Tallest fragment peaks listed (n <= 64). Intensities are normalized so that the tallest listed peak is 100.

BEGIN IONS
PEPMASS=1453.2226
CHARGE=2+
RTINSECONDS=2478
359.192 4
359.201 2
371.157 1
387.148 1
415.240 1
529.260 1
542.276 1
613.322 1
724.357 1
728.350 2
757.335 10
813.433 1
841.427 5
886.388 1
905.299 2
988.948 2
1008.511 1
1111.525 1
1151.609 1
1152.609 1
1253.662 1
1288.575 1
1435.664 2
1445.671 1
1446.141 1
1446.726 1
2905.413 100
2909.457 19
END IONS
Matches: {"AEIVEADIPNVTIGQEVEIQPEGDPDK": "high, 90%"}
PTMs: none
Elemental formula: C125H201N31O48
Monoisotopic mass: 2904.4240 Da
Precursor mass error: +2.3 ppm
Share of listed intensity explained: 75%
Cleavages seen: 7 of 26
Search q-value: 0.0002
Species: Caulobacter vibrioides
Measured neutral mass: 2904.431 Da
Explained peaks:
m/z 359.192: y(3)
m/z 757.335: y(7)
m/z 542.276: b(5)
m/z 613.322: b(6)
m/z 728.350: b(7)
m/z 841.427: b(8)
m/z 1151.609: b(11)
m/z 813.433: a(8)
m/z 2905.413: parent

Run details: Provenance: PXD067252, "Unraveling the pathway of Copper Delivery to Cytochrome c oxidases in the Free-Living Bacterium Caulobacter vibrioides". Sample species: Caulobacter vibrioides NA1000. Experimental condition: strain: NA1000; material: whole cells. The digest was prepared with trypsin. MS used: timsTOF Pro.